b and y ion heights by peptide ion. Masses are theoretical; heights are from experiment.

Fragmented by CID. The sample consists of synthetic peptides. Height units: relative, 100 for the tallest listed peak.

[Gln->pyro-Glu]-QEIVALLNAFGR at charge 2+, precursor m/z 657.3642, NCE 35
232.140: 12 (y2)
241.082: 8 (b2)
339.190: 2 (y6²⁺)
354.166: 14 (b3)
379.209: 23 (y3)
431.251: 15 (y8²⁺)
450.246: 18 (y4)
453.234: 48 (b4)
480.785: 5 (y9²⁺)
524.271: 61 (b5)
537.327: 5 (y10²⁺)
564.289: 66 (y5)
601.848: 93 (y11²⁺)
637.356: 100 (b6)
677.373: 100 (y6)
750.440: 64 (b7)
790.457: 26 (y7)
861.494: 36 (y8)
864.483: 30 (b8)
935.520: 24 (b9)
960.562: 6 (y9)
1073.647: 3 (y10)
1082.588: 29 (b10)
1139.609: 5 (b11)

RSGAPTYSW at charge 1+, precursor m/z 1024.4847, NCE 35
292.129: 1 (y2)
301.162: 4 (b3)
372.199: 20 (b4)
455.193: 8 (y3)
469.252: 3 (b5)
556.240: 3 (y4)
570.299: 18 (b6)
653.293: 68 (y5)
724.330: 9 (y6)
733.363: 35 (b7)
781.352: 5 (y7)
820.395: 100 (b8)
868.384: 9 (y8)

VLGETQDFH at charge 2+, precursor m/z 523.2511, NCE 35
156.077: 1 (y1)
213.160: 24 (b2)
270.181: 4 (b3)
303.145: 9 (y2)
324.143: 2 (y5²⁺)
399.224: 10 (b4)
417.175: 2 (y7²⁺)
418.172: 5 (y3)
473.717: 20 (y8²⁺)
500.271: 6 (b5)
546.231: 5 (y4)
628.330: 2 (b6)
647.278: 22 (y5)
743.357: 9 (b7)
776.321: 5 (y6)
833.342: 100 (y7)
946.427: 2 (y8)

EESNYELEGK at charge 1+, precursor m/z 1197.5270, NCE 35
446.261: 38 (y4)
460.167: 2 (b4)
575.304: 27 (y5)
623.231: 10 (b5)
738.367: 26 (y6)
752.273: 11 (b6)
852.410: 17 (y7)
865.357: 20 (b7)
939.442: 100 (y8)
994.400: 28 (b8)
1051.422: 12 (b9)
1068.484: 24 (y9)

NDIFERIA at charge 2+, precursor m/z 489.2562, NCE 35
203.139: 1 (y2)
230.077: 8 (b2)
343.161: 23 (b3)
359.240: 4 (y3)
374.721: 1 (y6²⁺)
388.190: 3 (b6²⁺)
432.235: 2 (y7²⁺)
444.732: 100 (b7²⁺)
490.230: 1 (b4)
619.272: 3 (b5)
635.351: 30 (y5)
748.435: 10 (y6)
775.373: 4 (b6)
863.462: 1 (y7)
888.457: 3 (b7)

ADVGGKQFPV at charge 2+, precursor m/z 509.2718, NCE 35
187.071: 3 (b2)
215.139: 73 (y2)
286.140: 12 (b3)
343.161: 8 (b4)
362.207: 12 (y3)
366.706: 1 (y7²⁺)
400.183: 4 (b5)
402.206: 3 (b8²⁺)
416.240: 70 (y8²⁺)
450.732: 53 (b9²⁺)
473.753: 3 (y9²⁺)
490.266: 3 (y4)
528.278: 3 (b6)
618.361: 6 (y5)
656.336: 10 (b7)
675.382: 17 (y6)
732.404: 52 (y7)
803.405: 100 (b8)
831.472: 6 (y8)
900.457: 2 (b9)

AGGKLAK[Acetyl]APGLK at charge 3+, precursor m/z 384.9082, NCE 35
129.066: 6 (b2)
207.639: 8 (y4²⁺)
243.158: 3 (y5²⁺)
249.655: 1 (b6²⁺)
314.182: 1 (b4)
317.218: 2 (y3)
328.211: 3 (y6²⁺)
334.708: 26 (b7²⁺)
363.729: 1 (y7²⁺)
370.227: 21 (b8²⁺)
414.271: 32 (y4)
427.266: 1 (b5)
485.308: 16 (y5)
498.303: 2 (b6)
512.829: 71 (y10²⁺)
541.340: 100 (y11²⁺)
655.414: 1 (y6)
668.409: 4 (b7)
739.446: 3 (b8)

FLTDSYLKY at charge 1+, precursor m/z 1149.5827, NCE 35
362.207: 5 (b3)
423.260: 9 (y3)
477.234: 24 (b4)
564.266: 7 (b5)
586.324: 12 (y4)
673.356: 49 (y5)
727.330: 58 (b6)
788.383: 12 (y6)
840.414: 100 (b7)
889.430: 19 (y7)
968.509: 47 (b8)
1002.514: 2 (y8)

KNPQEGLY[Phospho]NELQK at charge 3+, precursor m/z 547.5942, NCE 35
170.603: 2 (b3²⁺)
234.632: 2 (b4²⁺)
243.145: 17 (b2)
259.153: 2 (y4²⁺)
275.171: 19 (y2)
299.153: 6 (b5²⁺)
316.174: 5 (y5²⁺)
327.664: 16 (b6²⁺)
340.198: 4 (b3)
384.206: 46 (b7²⁺)
388.255: 17 (y3)
437.689: 58 (y6²⁺)
468.257: 24 (b4)
494.231: 88 (y7²⁺)
505.721: 53 (b8²⁺)
517.298: 29 (y4)
522.742: 100 (y8²⁺)
562.742: 7 (b9²⁺)
587.263: 33 (y9²⁺)
597.299: 36 (b5)
627.264: 33 (b10²⁺)
631.341: 70 (y5)
651.292: 8 (y10²⁺)
654.321: 81 (b6)
683.806: 37 (b11²⁺)
699.819: 83 (y11²⁺)
747.835: 70 (b12²⁺)
756.840: 10 (y12²⁺)
767.405: 35 (b7)
874.371: 98 (y6)
987.455: 3 (y7)
1010.434: 4 (b8)
1044.476: 4 (y8)
1124.477: 2 (b9)
1253.520: 1 (b10)
1366.604: 4 (b11)

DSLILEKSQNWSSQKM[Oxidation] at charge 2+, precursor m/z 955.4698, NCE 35
294.148: 6 (y2)
316.150: 8 (b3)
422.207: 3 (y3)
429.234: 14 (b4)
509.239: 11 (y4)
542.318: 8 (b5)
596.271: 22 (y5)
671.361: 14 (b6)
684.814: 6 (y11²⁺)
701.354: 3 (b12²⁺)
741.356: 14 (y12²⁺)
782.350: 19 (y6)
797.898: 14 (y13²⁺)
799.456: 6 (b7)
854.440: 6 (y14²⁺)
872.947: 8 (b15²⁺)
886.488: 14 (b8)
896.393: 19 (y7)
897.956: 100 (y15²⁺)
1014.547: 11 (b9)
1024.452: 8 (y8)
1111.484: 44 (y9)
1128.589: 14 (b10)
1239.579: 25 (y10)
1314.669: 17 (b11)
1368.621: 17 (y11)
1401.701: 8 (b12)
1481.705: 14 (y12)
1488.733: 3 (b13)
1616.792: 8 (b14)

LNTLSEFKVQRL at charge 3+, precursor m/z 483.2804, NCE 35
228.134: 22 (b2)
258.169: 2 (y4²⁺)
322.216: 2 (y5²⁺)
329.182: 6 (b3)
395.750: 45 (y6²⁺)
416.262: 4 (y3)
442.266: 3 (b4)
460.272: 9 (y7²⁺)
467.256: 2 (b8²⁺)
503.788: 55 (y8²⁺)
515.330: 4 (y4)
560.330: 26 (y9²⁺)
610.854: 100 (y10²⁺)
643.425: 2 (y5)
658.870: 28 (b11²⁺)
667.875: 54 (y11²⁺)